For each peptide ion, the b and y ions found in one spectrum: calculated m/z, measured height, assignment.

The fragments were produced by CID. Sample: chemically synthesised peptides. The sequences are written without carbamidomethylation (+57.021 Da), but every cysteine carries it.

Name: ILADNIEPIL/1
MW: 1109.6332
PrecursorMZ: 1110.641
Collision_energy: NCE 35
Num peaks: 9
342.239 2 y3
471.281 6 y4
527.282 5 b5
640.366 22 b6
698.408 7 y6
769.409 100 b7
866.462 11 b8
979.546 67 b9
997.556 2 y9

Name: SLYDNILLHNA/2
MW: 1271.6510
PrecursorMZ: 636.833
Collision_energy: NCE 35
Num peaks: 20
201.123 16 b2
204.098 7 y2
341.157 56 y3
364.187 16 b3
454.241 57 y4
455.243 7 y8(2+)
479.214 15 b4
535.287 9 b9(2+)
536.775 100 y9(2+)
567.325 100 y5
592.309 88 b10(2+)
593.257 88 b5
680.409 12 y6
706.341 38 b6
794.452 26 y7
819.425 18 b7
909.479 34 y8
932.509 29 b8
1069.568 28 b9
1072.542 60 y9

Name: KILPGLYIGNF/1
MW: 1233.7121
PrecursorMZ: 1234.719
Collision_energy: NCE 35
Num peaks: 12
450.235 1 y4
509.345 1 b5
613.298 3 y5
622.429 8 b6
783.404 1 y7
785.492 18 b7
880.456 100 y8
898.576 34 b8
955.598 10 b9
993.540 37 y9
1069.641 21 b10
1106.625 2 y10

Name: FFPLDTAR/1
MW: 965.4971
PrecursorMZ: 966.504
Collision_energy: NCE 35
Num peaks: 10
295.144 1 b2
347.204 100 y3
392.197 4 b3
462.231 10 y4
575.315 3 y5
620.308 6 b5
672.367 41 y6
721.356 3 b6
792.393 8 b7
819.436 9 y7

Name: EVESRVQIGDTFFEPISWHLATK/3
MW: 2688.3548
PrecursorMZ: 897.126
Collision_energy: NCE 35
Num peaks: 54
319.198 3 y3
378.214 1 y6(2+)
421.730 1 y7(2+)
432.282 5 y4
445.193 1 b4
471.256 2 b8(2+)
478.272 1 y8(2+)
499.767 1 b9(2+)
526.798 24 y9(2+)
557.280 3 b10(2+)
569.341 11 y5
591.319 5 y10(2+)
601.294 5 b5
607.804 5 b11(2+)
664.854 11 y11(2+)
681.338 11 b12(2+)
700.362 12 b6
738.388 12 y12(2+)
754.873 11 b13(2+)
755.420 21 y6
788.912 32 y13(2+)
819.394 27 b14(2+)
828.421 14 b7
842.452 27 y7
846.425 11 y14(2+)
867.920 5 b15(2+)
874.936 15 y15(2+)
924.462 8 b16(2+)
931.478 3 y16(2+)
941.505 20 b8
955.536 6 y8
967.978 3 b17(2+)
995.507 4 y17(2+)
998.527 6 b9
1045.041 2 y18(2+)
1052.589 100 y9
1061.018 2 b18(2+)
1113.553 12 b10
1123.092 2 y19(2+)
1129.547 6 b19(2+)
1166.608 5 y20(2+)
1181.631 24 y10
1186.089 15 b20(2+)
1214.601 19 b11
1221.608 13 b21(2+)
1231.129 4 y21(2+)
1272.132 10 b22(2+)
1280.663 3 y22(2+)
1328.700 22 y11
1361.670 13 b12
1475.768 3 y12
1508.738 7 b13
1576.816 4 y13
1637.781 13 b14

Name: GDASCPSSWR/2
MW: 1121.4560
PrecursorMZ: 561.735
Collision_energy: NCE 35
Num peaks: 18
175.119 2 y1
244.093 4 b3
331.125 6 b4
361.198 6 y2
396.677 10 y6(2+)
440.193 8 y7(2+)
448.230 6 y3
475.711 16 y8(2+)
491.155 26 b5
533.225 7 y9(2+)
535.262 6 y4
632.315 100 y5
675.240 3 b7
762.272 2 b8
792.346 29 y6
879.378 12 y7
948.352 3 b9
950.415 1 y8

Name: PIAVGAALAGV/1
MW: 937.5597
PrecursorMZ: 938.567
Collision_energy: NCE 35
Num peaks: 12
282.181 2 b3
381.250 4 b4
438.271 7 b5
509.308 10 b6
558.325 5 y7
580.345 26 b7
657.393 7 y8
693.429 58 b8
728.430 8 y9
764.466 100 b9
821.488 76 b10
841.514 1 y10